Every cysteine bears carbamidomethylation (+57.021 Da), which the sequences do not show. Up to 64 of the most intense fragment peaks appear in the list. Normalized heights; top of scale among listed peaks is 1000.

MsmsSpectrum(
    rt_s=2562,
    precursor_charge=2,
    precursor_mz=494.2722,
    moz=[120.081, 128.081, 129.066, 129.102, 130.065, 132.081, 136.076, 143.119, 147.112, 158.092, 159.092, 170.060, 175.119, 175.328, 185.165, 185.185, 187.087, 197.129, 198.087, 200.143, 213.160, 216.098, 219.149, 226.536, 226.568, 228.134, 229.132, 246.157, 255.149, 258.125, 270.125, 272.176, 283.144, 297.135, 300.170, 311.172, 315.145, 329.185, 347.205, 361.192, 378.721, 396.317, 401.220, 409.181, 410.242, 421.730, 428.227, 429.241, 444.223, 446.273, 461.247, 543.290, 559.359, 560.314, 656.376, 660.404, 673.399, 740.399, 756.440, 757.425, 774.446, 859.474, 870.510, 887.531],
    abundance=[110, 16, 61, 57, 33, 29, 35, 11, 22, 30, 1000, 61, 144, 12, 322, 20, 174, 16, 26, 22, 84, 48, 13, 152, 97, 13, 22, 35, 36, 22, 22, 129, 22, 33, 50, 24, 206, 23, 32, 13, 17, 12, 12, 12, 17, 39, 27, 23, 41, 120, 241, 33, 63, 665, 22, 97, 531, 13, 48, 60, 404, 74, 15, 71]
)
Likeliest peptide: GAWLVNTAR, leaning; or GAWIVNTAR, doubtful
Leucine and isoleucine cannot be told apart here.
Neutral mass: 986.530 Da
Fragment annotation (top candidate):
  175.12 y1
  246.16 y2
  347.21 y3
  461.25 y4
  560.31 y5
  673.40 y6
  859.47 y7
  129.07 b2
  315.15 b3
  428.23 b4
  158.09 y1-NH3
  229.13 y2-NH3
  444.22 y4-NH3
  543.29 y5-NH3
  656.38 y6-NH3
  421.73 y7-NH3^2+
  297.14 b3-H2O
  198.09 NT-H2O internal
  216.10 NT internal
  258.13 AW internal
  272.18 WL-CO internal
  300.17 WL internal
  159.09 Imm-W
Another precursor seems to contribute: VLNTLTGIR/2 at m/z 493.80, with b2 213.16, y4 446.27, y5 559.36, y6 660.40, y7 774.45, y8 887.53

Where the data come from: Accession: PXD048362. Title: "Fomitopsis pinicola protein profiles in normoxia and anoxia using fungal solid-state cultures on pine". The sample comes from Fomitopsis pinicola. Protein cleavage by trypsin. Instrument = Orbitrap Exploris 480.